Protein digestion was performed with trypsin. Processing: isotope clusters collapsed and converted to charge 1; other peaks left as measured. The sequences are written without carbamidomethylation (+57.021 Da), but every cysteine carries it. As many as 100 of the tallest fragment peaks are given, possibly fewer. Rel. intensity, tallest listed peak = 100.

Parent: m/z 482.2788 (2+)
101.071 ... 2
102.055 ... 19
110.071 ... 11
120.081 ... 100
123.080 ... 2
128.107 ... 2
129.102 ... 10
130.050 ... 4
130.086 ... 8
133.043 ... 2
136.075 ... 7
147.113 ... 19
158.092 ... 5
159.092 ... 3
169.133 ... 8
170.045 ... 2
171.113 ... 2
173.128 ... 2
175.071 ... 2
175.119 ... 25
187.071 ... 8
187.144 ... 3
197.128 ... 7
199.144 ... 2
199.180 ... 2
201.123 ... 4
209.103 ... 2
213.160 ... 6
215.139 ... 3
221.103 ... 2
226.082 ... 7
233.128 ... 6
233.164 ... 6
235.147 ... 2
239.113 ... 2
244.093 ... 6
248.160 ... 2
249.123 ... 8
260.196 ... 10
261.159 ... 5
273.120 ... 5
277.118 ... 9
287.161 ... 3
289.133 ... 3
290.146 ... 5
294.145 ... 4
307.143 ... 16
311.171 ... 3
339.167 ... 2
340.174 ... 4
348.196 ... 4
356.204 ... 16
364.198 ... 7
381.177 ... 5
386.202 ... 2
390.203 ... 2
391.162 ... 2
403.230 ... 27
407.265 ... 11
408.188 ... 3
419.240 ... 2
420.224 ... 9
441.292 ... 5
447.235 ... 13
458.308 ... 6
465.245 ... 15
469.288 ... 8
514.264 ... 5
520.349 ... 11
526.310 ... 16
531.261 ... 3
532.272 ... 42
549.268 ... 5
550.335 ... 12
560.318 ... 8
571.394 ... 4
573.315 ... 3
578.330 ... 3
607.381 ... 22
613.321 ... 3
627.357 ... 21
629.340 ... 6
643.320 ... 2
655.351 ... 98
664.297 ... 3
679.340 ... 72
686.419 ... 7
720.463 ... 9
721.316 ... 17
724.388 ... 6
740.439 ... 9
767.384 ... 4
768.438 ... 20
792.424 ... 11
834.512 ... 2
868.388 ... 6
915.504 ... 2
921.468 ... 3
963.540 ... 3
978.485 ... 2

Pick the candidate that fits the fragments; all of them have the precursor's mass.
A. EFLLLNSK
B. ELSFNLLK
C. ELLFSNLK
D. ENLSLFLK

Choose D, ENLSLFLK. The matched b and y ions number 4 for A, 3 for B, 3 for C and 8 for D.

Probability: 0.99
Peak identities: a1 = 102.055 | imm. F = 120.081 | y1-H2O = 129.102 | y1-NH3 = 130.086 | y1 = 147.113 | b2-H2O = 226.082 | b2 = 244.093 | y2 = 260.196 | b3-H2O = 339.167 | y3 = 407.265 | y4 = 520.349 | y5 = 607.381 | y6 = 720.463 | y7 = 834.512